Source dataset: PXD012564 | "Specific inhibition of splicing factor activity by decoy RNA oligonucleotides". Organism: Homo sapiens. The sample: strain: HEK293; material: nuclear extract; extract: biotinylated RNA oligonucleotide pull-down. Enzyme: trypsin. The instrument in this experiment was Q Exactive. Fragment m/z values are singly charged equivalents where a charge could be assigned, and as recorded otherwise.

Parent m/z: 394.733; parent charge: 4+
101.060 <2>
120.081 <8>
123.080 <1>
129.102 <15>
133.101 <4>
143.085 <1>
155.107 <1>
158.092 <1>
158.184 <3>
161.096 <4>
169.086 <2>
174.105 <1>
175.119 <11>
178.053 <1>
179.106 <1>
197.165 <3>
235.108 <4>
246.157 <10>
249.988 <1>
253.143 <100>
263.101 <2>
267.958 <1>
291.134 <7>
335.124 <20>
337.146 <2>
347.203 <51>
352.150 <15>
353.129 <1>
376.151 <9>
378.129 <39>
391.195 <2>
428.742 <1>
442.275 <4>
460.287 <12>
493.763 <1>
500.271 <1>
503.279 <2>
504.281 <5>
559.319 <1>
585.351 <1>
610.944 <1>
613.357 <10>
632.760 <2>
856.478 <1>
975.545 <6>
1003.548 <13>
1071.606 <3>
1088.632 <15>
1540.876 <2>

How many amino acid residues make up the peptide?
A total of 13 residues.

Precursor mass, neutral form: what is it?
That works out to 1574.903 Da: (m/z − 1.00728) × 4.

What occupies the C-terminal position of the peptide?
It is arginine (R).

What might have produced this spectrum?
1) KIEEIKDFLLTAR (prob. 99%)

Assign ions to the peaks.
347.203 [y3], 1003.548 [b8], 460.287 [y4], 175.119 [y1], 246.157 [y2], 613.357 [b5], 120.081 [imm F], 975.545 [a8], 504.281 [IKDF internal], 442.275 [y4-H2O], 391.195 [KDF internal], 493.763 [b8-NH3++], 158.092 [y1-NH3], 428.742 [b7++], 500.271 [b4], 856.478 [b7], 174.105 [y3++]

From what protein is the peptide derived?
Large ribosomal subunit protein eL38 (RPL38, P63173), residues 4 to 16.

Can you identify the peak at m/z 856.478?
m/z 856.478 represents b7, namely the first 7 residues (KIEEIKD), charge 1+.

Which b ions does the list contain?
b4, b5, b7 and b8.